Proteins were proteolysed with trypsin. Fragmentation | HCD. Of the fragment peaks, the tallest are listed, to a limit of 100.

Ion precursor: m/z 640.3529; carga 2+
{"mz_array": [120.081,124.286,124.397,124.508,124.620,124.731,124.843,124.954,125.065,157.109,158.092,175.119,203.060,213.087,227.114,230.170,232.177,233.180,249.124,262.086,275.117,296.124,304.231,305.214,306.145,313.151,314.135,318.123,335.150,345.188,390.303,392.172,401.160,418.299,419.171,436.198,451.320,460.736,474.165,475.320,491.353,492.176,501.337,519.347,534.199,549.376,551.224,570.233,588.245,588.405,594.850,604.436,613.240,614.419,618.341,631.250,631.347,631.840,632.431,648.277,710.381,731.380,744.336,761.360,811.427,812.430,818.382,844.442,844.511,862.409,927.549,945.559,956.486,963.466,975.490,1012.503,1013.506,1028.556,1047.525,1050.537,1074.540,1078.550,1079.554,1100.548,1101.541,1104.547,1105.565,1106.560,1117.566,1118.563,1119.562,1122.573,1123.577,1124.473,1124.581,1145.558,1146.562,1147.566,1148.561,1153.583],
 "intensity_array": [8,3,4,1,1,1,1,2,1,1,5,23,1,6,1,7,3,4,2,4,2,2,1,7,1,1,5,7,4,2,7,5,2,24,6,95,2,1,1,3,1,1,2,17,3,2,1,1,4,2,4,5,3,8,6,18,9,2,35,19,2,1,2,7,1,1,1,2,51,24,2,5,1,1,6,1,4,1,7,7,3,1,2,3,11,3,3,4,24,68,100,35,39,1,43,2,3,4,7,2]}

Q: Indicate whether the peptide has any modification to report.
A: Yes, it carries a TMTpro tag on the N-terminus and carbamidomethylation on C7.

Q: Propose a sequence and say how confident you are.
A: (tmtpro)-LTLPDTC(cam)R (99%)

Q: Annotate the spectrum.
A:
mz,ion
157.109,y1-18
158.092,y1-17
175.119,y1
213.087,internal-PD
262.086,internal-TC(cam)
296.124,internal-PDT-18
305.214,tag ion
314.135,internal-PDT
318.123,y2-17
335.150,y2
390.303,a1
418.299,b1
419.171,y3-17
436.198,y3
474.165,internal-PDTC(cam)
491.353,a2
501.337,b2-18
519.347,b2
534.199,y4-17
551.224,y4
604.436,a3
614.419,b3-18
631.250,y5-17
631.347,p-18^2
631.840,p-17^2
632.431,b3
648.277,y5
744.336,y6-17
761.360,y6
844.511,b5
862.409,y7
927.549,b6-18
945.559,b6

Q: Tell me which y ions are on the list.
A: y1, y2, y3, y4, y5, y6 and y7.

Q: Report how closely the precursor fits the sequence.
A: The calculated value is m/z 640.3536, and the resulting error is -1.1 ppm.

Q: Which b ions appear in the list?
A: b1, b2, b3, b5 and b6.